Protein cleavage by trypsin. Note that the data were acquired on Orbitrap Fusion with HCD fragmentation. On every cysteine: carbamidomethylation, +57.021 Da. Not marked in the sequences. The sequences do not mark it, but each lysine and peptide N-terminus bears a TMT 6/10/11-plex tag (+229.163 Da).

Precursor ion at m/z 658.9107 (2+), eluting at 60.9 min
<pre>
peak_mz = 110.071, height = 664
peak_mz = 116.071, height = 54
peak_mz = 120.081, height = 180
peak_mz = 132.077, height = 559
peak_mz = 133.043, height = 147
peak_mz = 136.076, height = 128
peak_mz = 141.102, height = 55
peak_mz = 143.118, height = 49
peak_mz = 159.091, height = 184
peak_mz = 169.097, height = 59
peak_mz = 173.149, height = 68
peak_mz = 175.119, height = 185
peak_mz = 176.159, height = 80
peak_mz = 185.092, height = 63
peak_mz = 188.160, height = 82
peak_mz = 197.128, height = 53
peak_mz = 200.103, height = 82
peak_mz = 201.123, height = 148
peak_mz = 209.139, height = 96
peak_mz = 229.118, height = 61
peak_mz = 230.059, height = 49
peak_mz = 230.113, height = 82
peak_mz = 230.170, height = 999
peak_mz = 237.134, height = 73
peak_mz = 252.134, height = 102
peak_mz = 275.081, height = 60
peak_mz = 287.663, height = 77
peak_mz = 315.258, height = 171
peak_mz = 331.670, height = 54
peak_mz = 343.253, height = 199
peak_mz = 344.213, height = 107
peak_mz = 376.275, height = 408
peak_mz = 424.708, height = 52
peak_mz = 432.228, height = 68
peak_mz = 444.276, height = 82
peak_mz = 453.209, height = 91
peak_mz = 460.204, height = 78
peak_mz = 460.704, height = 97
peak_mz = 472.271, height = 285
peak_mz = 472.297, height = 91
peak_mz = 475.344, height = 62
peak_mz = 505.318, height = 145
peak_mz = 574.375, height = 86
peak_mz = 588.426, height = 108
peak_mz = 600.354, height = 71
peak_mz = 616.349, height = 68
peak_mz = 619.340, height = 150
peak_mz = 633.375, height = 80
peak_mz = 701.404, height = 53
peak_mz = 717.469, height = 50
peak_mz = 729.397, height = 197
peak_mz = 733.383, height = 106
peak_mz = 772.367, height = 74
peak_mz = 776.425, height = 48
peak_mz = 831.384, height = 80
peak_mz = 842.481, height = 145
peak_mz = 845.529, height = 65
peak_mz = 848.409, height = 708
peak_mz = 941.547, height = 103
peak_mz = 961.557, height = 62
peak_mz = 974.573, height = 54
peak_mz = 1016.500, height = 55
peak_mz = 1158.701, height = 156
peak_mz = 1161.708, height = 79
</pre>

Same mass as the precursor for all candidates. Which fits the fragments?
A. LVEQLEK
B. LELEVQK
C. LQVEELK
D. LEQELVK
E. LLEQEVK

Pick D, LEQELVK.

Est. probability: 0.99
Ion assignments:
- 376.275: y1
- 475.344: y2
- 588.426: y3
- 717.469: y4
- 845.529: y5
- 974.573: y6
- 343.253: b1
- 472.297: b2
- 600.354: b3
- 729.397: b4
- 842.481: b5
- 941.547: b6
- 315.258: a1
- 701.404: a4
- 230.170: cleaved tag